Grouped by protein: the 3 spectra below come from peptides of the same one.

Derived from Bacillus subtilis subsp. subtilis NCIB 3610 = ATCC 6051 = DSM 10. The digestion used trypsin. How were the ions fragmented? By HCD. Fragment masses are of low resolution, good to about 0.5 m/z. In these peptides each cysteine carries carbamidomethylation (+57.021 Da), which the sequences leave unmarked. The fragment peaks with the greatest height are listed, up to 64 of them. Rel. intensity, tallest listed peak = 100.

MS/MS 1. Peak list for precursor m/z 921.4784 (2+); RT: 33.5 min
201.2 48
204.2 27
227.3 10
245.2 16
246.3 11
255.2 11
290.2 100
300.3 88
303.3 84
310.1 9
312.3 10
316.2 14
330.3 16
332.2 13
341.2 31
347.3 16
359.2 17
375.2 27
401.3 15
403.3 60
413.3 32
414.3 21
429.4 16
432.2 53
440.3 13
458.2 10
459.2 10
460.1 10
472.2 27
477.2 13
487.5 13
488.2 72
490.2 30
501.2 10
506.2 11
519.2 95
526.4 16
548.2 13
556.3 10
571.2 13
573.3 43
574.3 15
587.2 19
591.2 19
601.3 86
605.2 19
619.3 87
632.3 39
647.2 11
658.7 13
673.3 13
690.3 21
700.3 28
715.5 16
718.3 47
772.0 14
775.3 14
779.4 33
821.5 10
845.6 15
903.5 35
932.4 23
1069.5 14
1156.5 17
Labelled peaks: 201.2 = b2; 300.3 = b3; 330.3 = y3-17; 347.3 = y3; 413.3 = b4; 526.4 = b5; 556.3 = y5-17; 573.3 = y5; 574.3 = y5 isotope; 715.5 = y13^2+; 772.0 = y14^2+; 821.5 = y15^2+; 845.6 = y8; 932.4 = y9; 1069.5 = y10; 1156.5 = y11
Top candidate: SLVILCSHSGNTPETVK
Probability correct: 99%

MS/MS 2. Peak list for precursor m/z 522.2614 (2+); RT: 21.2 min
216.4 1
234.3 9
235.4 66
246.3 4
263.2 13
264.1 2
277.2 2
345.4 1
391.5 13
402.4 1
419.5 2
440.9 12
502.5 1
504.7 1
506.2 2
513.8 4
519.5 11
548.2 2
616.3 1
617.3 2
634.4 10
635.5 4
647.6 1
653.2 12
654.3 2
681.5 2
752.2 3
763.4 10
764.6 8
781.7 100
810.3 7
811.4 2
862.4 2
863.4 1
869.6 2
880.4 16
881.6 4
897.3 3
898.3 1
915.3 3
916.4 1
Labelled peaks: 234.3 = y2; 235.4 = a2; 263.2 = b2; 391.5 = y6^2+; 440.9 = y7^2+; 519.5 = y4; 634.4 = y5; 635.5 = y5 isotope; 681.5 = b5; 763.4 = y6-18; 781.7 = y6; 810.3 = b6; 811.4 = b6 isotope; 880.4 = y7 or b7-17; 897.3 = b7; 898.3 = b7 isotope
Top candidate: YVFDRESK
Probability correct: 99%

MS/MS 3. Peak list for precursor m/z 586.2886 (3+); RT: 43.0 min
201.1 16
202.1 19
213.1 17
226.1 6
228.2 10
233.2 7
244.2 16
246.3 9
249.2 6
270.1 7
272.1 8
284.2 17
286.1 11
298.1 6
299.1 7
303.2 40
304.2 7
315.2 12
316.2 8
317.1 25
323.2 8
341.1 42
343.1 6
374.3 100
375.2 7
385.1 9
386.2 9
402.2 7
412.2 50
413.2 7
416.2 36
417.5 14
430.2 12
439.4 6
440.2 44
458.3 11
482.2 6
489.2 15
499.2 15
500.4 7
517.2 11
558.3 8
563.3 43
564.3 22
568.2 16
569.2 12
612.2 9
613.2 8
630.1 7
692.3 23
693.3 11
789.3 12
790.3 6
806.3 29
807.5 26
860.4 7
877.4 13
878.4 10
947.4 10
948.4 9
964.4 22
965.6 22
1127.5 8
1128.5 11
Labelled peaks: 201.1 = b2; 286.1 = y2-17; 298.1 = b3-17; 303.2 = y2; 315.2 = b3; 385.1 = b4-17; 402.2 = b4; 416.2 = y3; 430.2 = y7-18^2+; 439.4 = y7^2+; 489.2 = a5; 499.2 = b5-18; 517.2 = b5; 563.3 = y4; 630.1 = b6; 692.3 = y5; 693.3 = y5 isotope; 806.3 = y6; 860.4 = y7-17; 877.4 = y7; 947.4 = y8-17; 964.4 = y8; 1127.5 = y9
Top candidate: SINSDLYSANEFIQR
Probability correct: 99%

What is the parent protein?
Fructosamine deglycase FrlB (frlB, O32157).

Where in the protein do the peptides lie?
YVFDRESK (44-51), SINSDLYSANEFIQR (52-66), SLVILCSHSGNTPETVK (75-91).

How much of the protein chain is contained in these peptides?
The coverage comes to 40 of 328 residues, or 12%.